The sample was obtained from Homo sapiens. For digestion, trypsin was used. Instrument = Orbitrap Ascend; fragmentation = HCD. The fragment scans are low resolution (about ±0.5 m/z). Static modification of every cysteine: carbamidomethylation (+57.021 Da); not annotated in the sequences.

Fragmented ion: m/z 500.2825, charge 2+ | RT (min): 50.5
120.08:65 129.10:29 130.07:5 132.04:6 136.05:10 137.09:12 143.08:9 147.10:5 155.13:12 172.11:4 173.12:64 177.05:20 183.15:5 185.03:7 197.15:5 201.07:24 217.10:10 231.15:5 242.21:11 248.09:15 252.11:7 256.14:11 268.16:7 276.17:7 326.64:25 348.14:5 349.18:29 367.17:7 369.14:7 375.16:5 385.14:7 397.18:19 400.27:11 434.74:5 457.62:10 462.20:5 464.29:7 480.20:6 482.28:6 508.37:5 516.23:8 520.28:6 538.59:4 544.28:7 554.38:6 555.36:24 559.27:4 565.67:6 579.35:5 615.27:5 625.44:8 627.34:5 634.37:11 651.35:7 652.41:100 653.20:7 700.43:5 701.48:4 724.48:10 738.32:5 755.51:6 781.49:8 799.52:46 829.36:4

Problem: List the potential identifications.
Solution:
1. SLFPGLETK(+8.01) - 0.99

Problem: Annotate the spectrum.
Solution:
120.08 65 immonium F
129.10 29 n/a
130.07 5 n/a
132.04 6 n/a
136.05 10 n/a
137.09 12 y_1-H2O
143.08 9 n/a
147.10 5 n/a
155.13 12 y_1
172.11 4 n/a
173.12 64 a_2
177.05 20 n/a
183.15 5 b_2-H2O
185.03 7 n/a
197.15 5 n/a
201.07 24 b_2
217.10 10 n/a
231.15 5 n/a
242.21 11 n/a
248.09 15 n/a
252.11 7 n/a
256.14 11 y_2
268.16 7 n/a
276.17 7 n/a
326.64 25 y_6++
348.14 5 b_3
349.18 29 n/a
367.17 7 y_3-H2O
369.14 7 n/a
375.16 5 n/a
385.14 7 y_3
397.18 19 n/a
400.27 11 y_7++
434.74 5 n/a
457.62 10 n/a
462.20 5 n/a
464.29 7 n/a
480.20 6 n/a
482.28 6 n/a
508.37 5 n/a
516.23 8 n/a
520.28 6 n/a
538.59 4 n/a
544.28 7 n/a
554.38 6 n/a
555.36 24 y_5
559.27 4 n/a
565.67 6 n/a
579.35 5 n/a
615.27 5 b_6
625.44 8 n/a
627.34 5 n/a
634.37 11 y_6-H2O
651.35 7 n/a
652.41 100 y_6
653.20 7 n/a
700.43 5 n/a
701.48 4 n/a
724.48 10 n/a
738.32 5 n/a
755.51 6 n/a
781.49 8 y_7-H2O
799.52 46 y_7
829.36 4 n/a

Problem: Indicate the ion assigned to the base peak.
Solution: The m/z 652.41 peak is y_6, meaning the last 6 residues (PGLETK), charge 1+.